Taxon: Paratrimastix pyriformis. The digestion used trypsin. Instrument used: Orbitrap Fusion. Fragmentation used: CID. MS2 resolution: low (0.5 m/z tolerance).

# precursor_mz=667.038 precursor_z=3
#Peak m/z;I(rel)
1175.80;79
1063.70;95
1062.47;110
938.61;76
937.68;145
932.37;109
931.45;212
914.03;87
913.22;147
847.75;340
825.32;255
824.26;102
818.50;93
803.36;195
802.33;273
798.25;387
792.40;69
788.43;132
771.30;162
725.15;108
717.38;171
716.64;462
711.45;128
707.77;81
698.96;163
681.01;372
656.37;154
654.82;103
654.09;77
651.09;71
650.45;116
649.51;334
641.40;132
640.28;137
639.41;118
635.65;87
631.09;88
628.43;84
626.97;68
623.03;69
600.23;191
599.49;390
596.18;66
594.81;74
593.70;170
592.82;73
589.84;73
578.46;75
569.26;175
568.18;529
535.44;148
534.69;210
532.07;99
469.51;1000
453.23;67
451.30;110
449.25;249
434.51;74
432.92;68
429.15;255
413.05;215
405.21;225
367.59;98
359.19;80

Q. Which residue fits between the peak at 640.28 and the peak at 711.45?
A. A gap of 71.17 fits alanine (A), residue mass 71.04.

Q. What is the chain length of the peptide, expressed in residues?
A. The peptide has 15 residues.

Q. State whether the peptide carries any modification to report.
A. Yes. To be listed: a TMT 6/10/11-plex tag on the N-terminus.

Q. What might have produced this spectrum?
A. (tmt)-IISPALLMEYAYVMR
How sure: secure, 99%
Next best: none in contention

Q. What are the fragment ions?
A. y3 405.21, y4 568.18, y5 639.41, y6 802.33, y7 931.45, y8 1062.47, y8 2+ 532.07, b4 640.28, b5 711.45, b7 937.68, b7 2+ 469.51, b8 2+ 534.69, b9 2+ 599.49, b10 2+ 681.01, b11 2+ 716.64, b12 2+ 798.25, b13 2+ 847.75, b14 2+ 913.22, y4 13C 569.26, y7 13C 932.37, b7 13C 938.61

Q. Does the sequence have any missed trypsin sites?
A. None.